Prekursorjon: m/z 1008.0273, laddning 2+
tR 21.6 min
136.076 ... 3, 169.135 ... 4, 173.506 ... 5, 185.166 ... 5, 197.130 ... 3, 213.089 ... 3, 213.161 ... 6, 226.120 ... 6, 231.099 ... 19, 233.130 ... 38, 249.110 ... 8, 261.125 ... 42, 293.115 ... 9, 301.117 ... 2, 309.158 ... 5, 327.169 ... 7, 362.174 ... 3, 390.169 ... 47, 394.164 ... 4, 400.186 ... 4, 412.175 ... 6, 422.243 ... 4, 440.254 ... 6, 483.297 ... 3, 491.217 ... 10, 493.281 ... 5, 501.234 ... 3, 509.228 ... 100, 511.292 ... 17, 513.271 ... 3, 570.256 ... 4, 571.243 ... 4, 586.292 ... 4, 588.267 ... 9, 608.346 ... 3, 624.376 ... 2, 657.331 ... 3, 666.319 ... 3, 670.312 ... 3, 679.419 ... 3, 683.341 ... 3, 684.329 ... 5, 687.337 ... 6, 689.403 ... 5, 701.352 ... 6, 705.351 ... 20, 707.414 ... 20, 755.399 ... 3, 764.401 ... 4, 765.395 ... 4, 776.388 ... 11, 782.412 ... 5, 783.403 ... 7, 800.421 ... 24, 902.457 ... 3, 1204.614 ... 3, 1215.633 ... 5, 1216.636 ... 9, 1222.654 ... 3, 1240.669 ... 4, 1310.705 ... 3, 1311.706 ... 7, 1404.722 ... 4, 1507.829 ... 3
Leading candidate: IVSTEGNVPQTLAPVPYET (strong)
Mass error: +7.0 ppm; Backbone bonds with an ion: 8 of 18; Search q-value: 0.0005; Specificity: one end was not made by the enzyme
Marked peaks:
136.076 ... 3 = imm Y, 169.135 ... 4 = internal VP-CO, 173.506 ... 5 = n/a, 185.166 ... 5 = a2, 197.130 ... 3 = internal VP, 213.089 ... 3 = n/a, 213.161 ... 6 = b2, 226.120 ... 6 = internal PQ, 231.099 ... 19 = y2-H2O, 233.130 ... 38 = internal PY-CO, 249.110 ... 8 = y2, 261.125 ... 42 = internal PY, 293.115 ... 9 = internal YE, 301.117 ... 2 = internal EGN, 309.158 ... 5 = internal PQT-H2O, 327.169 ... 7 = internal PQT, 362.174 ... 3 = n/a, 390.169 ... 47 = internal PYE, 394.164 ... 4 = y3-H2O, 400.186 ... 4 = internal EGNV, 412.175 ... 6 = y3, 422.243 ... 4 = n/a, 440.254 ... 6 = internal PQTL, 483.297 ... 3 = n/a, 491.217 ... 10 = y4-H2O, 493.281 ... 5 = n/a, 501.234 ... 3 = n/a, 509.228 ... 100 = y4, 511.292 ... 17 = internal PQTLA, 513.271 ... 3 = n/a, 570.256 ... 4 = n/a, 571.243 ... 4 = n/a, 586.292 ... 4 = internal PVPYE, 588.267 ... 9 = n/a, 608.346 ... 3 = internal PQTLAP, 624.376 ... 2 = n/a, 657.331 ... 3 = n/a, 666.319 ... 3 = n/a, 670.312 ... 3 = n/a, 679.419 ... 3 = n/a, 683.341 ... 3 = b7-H2O, 684.329 ... 5 = b7-NH3, 687.337 ... 6 = y6-H2O, 689.403 ... 5 = n/a, 701.352 ... 6 = b7, 705.351 ... 20 = y6, 707.414 ... 20 = n/a, 755.399 ... 3 = n/a, 764.401 ... 4 = n/a, 765.395 ... 4 = n/a, 776.388 ... 11 = y7, 782.412 ... 5 = b8-H2O, 783.403 ... 7 = n/a, 800.421 ... 24 = b8, 902.457 ... 3 = n/a, 1204.614 ... 3 = n/a, 1215.633 ... 5 = y11, 1216.636 ... 9 = n/a, 1222.654 ... 3 = n/a, 1240.669 ... 4 = n/a, 1310.705 ... 3 = b13, 1311.706 ... 7 = n/a, 1404.722 ... 4 = n/a, 1507.829 ... 3 = n/a

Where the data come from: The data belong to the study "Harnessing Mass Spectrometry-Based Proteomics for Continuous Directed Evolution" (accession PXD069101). In terms of species, the sample is from Saccharomyces cerevisiae. Sample details: method: nano C18 LC, Orbitrap Fusion DDA, label-free. Cleaved with trypsin. The peptide ions were fragmented by HCD.